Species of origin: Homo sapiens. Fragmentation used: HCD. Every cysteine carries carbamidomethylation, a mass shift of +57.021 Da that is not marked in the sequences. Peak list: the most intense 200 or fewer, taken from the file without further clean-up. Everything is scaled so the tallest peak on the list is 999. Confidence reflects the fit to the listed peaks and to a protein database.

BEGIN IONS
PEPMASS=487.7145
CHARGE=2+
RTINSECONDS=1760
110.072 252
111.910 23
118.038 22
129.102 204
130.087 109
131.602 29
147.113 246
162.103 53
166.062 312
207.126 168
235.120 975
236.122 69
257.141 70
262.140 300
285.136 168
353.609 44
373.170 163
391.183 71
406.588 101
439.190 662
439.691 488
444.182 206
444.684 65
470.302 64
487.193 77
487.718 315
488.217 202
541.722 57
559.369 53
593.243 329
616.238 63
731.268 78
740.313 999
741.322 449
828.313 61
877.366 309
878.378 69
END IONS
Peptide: PHFSDEDK
Estimated probability: 0.99
Alternatives: nothing close
Modifications: none
Calculated mass: 973.4141 Da
Error: +0.3 ppm
Labelled peaks: 110.072 [immonium H]; 129.102 [y1-H2O]; 130.087 [y1-NH3]; 147.113 [y1]; 207.126 [a2]; 235.120 [b2]; 236.122 [b2 isotope]; 257.141 [int(HF-CO)]; 262.140 [y2]; 285.136 [int(HF)]; 373.170 [y3-H2O]; 391.183 [y3]; 439.190 [y7++]; 439.691 [y7++ isotope]; 487.193 [int(HFSD)]; 487.718 [parent++]; 488.217 [parent++ isotope]; 593.243 [y5]; 740.313 [y6]; 741.322 [y6 isotope]; 828.313 [b7]; 877.366 [y7]